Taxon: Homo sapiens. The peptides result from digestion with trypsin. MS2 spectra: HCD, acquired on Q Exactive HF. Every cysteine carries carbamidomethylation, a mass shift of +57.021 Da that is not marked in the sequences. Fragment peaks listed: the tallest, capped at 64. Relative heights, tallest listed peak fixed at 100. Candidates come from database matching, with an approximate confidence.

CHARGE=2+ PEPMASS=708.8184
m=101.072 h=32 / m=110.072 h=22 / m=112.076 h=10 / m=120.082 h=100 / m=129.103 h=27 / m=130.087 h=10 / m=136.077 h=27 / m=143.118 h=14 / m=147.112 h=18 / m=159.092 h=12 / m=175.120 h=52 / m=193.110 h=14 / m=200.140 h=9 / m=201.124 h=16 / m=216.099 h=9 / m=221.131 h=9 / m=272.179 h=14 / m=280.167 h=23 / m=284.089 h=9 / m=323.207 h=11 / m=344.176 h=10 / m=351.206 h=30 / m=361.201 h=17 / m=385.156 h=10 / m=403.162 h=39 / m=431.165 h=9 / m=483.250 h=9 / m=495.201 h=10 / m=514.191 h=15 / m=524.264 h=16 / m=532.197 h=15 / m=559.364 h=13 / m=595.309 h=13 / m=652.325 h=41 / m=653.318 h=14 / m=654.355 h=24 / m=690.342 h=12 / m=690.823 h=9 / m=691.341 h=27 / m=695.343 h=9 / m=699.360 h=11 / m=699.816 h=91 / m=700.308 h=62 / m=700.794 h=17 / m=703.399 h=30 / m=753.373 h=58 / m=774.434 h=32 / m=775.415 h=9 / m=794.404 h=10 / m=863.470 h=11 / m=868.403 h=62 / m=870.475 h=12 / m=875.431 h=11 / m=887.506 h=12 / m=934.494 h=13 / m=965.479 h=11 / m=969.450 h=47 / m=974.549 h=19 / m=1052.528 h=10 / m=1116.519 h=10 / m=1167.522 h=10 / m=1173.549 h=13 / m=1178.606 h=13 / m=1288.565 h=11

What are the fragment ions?
101.072 -> a1 | 120.082 -> imm F | 136.077 -> imm Y | 159.092 -> imm W | 175.120 -> y1 | 216.099 -> a2 | 284.089 -> b3-NH3 | 344.176 -> y2-NH3 | 361.201 -> y2 | 524.264 -> y3 | 595.309 -> y4 | 652.325 -> y5 | 699.816 -> precursor-H2O 2+ | 700.308 -> precursor-NH3 2+ | 753.373 -> y6 | 868.403 -> y7 | 969.450 -> y8 | 1116.519 -> y9 | 1173.549 -> y10 | 1288.565 -> y11

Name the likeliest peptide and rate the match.
* QDGFTDTGAYWR 0.99